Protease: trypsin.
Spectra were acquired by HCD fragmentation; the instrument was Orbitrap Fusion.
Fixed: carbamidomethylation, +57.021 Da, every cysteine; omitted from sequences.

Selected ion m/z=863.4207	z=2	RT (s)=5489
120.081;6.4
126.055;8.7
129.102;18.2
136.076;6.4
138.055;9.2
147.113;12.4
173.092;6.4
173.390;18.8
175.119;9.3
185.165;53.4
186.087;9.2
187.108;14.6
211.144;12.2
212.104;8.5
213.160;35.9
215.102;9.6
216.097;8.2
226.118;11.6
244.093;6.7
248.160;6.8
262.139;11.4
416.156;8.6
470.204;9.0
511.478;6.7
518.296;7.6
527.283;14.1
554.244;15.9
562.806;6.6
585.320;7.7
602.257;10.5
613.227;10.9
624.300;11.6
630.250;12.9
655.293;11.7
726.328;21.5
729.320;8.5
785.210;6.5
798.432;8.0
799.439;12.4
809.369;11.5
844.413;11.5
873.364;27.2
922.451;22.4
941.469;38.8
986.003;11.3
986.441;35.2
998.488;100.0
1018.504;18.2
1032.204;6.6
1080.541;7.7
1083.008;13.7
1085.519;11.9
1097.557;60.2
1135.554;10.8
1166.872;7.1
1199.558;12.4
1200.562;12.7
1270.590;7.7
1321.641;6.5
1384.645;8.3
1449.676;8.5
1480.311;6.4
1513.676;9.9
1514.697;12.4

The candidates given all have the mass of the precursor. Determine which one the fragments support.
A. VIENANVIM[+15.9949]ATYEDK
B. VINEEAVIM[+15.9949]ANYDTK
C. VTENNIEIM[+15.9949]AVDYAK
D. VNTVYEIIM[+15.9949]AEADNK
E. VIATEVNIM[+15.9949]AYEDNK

Answer A: VIENANVIM[+15.9949]ATYEDK. Matched b and y fragment ions: 14 for A, 5 for B, 1 for C, 1 for D and 3 for E.

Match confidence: firm
Peak identities:
147.11 y1
262.14 y2
554.24 y4
655.29 y5
726.33 y6
873.36 y7
986.44 y8
1085.52 y9
1199.56 y10
1270.59 y11
1384.65 y12
1513.68 y13
213.16 b2
527.28 b5
129.10 y1-H2O
809.37 y7-CH4SO
922.45 y8-CH4SO
1135.55 y10-CH4SO
1449.68 y13-CH4SO
624.30 b6-NH3
185.17 a2
136.08 immonium Y
1200.56 y10 isotope